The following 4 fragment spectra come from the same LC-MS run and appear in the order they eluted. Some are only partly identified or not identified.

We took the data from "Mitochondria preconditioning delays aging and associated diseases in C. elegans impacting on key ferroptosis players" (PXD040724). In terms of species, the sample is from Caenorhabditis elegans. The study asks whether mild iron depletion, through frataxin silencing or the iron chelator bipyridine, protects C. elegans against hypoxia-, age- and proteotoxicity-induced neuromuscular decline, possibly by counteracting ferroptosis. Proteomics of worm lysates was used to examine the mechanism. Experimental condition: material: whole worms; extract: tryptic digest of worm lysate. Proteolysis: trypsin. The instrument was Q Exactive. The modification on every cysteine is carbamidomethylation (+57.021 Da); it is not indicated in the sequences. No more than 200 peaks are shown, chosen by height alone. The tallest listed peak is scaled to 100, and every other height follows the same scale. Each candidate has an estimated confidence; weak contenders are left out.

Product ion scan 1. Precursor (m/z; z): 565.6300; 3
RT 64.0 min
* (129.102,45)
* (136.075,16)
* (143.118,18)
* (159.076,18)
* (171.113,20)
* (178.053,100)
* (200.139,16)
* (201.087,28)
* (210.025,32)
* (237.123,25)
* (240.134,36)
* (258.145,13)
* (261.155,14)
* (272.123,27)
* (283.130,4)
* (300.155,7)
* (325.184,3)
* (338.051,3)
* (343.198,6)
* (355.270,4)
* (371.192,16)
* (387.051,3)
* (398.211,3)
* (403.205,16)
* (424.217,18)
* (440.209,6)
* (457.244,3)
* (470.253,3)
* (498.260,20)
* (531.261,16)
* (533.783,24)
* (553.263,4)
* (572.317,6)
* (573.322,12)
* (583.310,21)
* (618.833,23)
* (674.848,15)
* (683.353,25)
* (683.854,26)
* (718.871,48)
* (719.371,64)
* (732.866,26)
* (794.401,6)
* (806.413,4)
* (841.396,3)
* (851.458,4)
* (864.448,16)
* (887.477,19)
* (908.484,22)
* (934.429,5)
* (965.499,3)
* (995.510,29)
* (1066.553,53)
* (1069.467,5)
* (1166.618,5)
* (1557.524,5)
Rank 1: ASVAEAVASGGKIEYGGK isolated at M+1
Probability correct: 99%
Calculated monoisotopic mass: 1692.8683 Da | Bond coverage: 12 of 17 | Protein: Putative aldehyde dehydrogenase family 7 member A1 homolog (alh-9, P46562)
Fragment annotation:
261.155 y3
424.217 y4
553.263 y5
851.458 y8
908.484 y9
995.510 y10
498.260 y10²⁺
1066.553 y11
533.783 y11²⁺
583.310 y12²⁺
618.833 y13²⁺
683.353 y14²⁺
718.871 y15²⁺
159.076 b2
258.145 b3
129.102 y1-H2O
674.848 y14-NH3²⁺
240.134 b3-H2O
440.209 b5-H2O
143.118 int VA-CO
171.113 int VA
201.087 int AE
272.123 int AEA
300.155 int VAE
371.192 int VAEA
136.075 immonium Y
683.854 y14²⁺ 13C
719.371 y15²⁺ 13C

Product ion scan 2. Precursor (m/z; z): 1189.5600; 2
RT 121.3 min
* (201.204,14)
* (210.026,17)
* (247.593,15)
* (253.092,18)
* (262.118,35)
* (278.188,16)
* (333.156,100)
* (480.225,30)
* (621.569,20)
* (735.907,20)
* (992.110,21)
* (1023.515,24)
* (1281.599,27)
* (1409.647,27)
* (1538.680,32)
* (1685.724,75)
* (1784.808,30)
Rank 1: NFAFIVFEEEESADKASSQTK isolated at M+1
Probability correct: 90%
Calculated monoisotopic mass: 2376.1121 Da | Bond coverage: 6 of 20 | Protein: RRM domain-containing protein (sqd-1, Q4W5P0)
Fragment annotation:
1409.647 y13
1538.680 y14
1784.808 y16
262.118 b2
333.156 b3
480.225 b4

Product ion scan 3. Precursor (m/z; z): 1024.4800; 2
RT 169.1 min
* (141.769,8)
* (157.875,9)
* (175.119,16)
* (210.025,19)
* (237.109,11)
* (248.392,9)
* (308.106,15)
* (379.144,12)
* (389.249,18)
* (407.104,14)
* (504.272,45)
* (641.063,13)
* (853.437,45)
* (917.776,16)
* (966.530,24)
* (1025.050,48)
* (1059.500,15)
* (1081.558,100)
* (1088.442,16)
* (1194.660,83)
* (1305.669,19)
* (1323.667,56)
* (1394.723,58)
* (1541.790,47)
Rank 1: VDMCFAEIDLSYVDTLR isolated at M+1
Probability correct: 99%
Calculated monoisotopic mass: 2045.9438 Da | Bond coverage: 10 of 16 | Protein: Nitrilase and fragile histidine triad fusion protein NitFhit (nft-1, O76463)
Fragment annotation:
175.119 y1
389.249 y3
504.272 y4
853.437 y7
966.530 y8
1081.558 y9
1194.660 y10
1323.667 y11
1394.723 y12
1541.790 y13
1305.669 y11-H2O
308.106 int CF
379.144 int CFA
407.104 int DMC

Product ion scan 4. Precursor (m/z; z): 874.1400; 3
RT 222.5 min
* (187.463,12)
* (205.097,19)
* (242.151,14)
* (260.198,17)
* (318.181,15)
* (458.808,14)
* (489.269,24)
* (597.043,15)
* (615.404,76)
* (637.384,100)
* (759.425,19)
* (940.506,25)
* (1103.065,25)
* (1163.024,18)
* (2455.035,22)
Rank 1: FGLVDALEKINGEYIQNLLNDLK isolated at M+1
Probability correct: 35%
Not ruled out: FGLVDALEKIN[Deamidated]GEYIQNLLNDLK (20%)
The extra dalton could be deamidation or an isotope peak.
Fragment annotation for the first candidate:
260.198 y2
489.269 y4
205.097 b2
318.181 b3
940.506 y8-NH3